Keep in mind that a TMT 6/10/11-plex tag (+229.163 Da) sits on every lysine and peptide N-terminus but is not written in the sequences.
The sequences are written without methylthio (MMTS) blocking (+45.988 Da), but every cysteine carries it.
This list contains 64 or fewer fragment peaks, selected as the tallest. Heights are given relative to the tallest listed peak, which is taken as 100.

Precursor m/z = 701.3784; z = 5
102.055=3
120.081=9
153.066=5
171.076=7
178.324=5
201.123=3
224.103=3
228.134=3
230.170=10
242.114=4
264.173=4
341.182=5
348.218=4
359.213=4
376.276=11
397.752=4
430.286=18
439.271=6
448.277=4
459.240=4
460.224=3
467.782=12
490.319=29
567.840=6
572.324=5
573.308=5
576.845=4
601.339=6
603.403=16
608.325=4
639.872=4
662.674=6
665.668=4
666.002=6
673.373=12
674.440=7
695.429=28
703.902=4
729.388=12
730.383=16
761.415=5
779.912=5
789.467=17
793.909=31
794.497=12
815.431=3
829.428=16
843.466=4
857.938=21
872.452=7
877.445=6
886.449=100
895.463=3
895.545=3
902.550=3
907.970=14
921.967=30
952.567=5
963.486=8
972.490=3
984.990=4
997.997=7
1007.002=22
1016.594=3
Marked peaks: {"imm(E)": 102.06, "imm(F)": 120.08, "whole tag": 230.17, "y(1)": 376.28, "b(2)": 430.29, "y(2)": 490.32, "y(3)": 603.40, "y(4)": 674.44, "b(5)": 695.43, "y(5)": 789.47, "b(6)": 794.50, "y(13)-17^2+": 829.43, "y(14)-18^2+": 872.45, "b(7)": 895.55, "y(6)": 902.55, "b(8)": 952.57, "y(7)": 1016.59}
Leading candidate: TVPPAVTGVTFLSGGQSEEEASINLN(deam)AINK
Confidence: 90%
Also possible: nothing close
Theoretical neutral mass: 3501.8608 Da
Matched intensity: 31%
Bonds covered: 12 of 29
Observed mass: 3501.856 Da

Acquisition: The sample analysed here came from Mus musculus. The study asks how the natural compound Corylin delays aging in mice, using proteome, phosphoproteome and lysine acetylome profiling of quadriceps, kidney and liver from male and female mice. Young, aged, and aged Corylin-treated mice are compared, with samples multiplexed by TMT 10-plex labeling alongside a pooled reference channel. These runs are the phosphoproteome part. Protein cleavage by trypsin. Instrument | Orbitrap Fusion Lumos.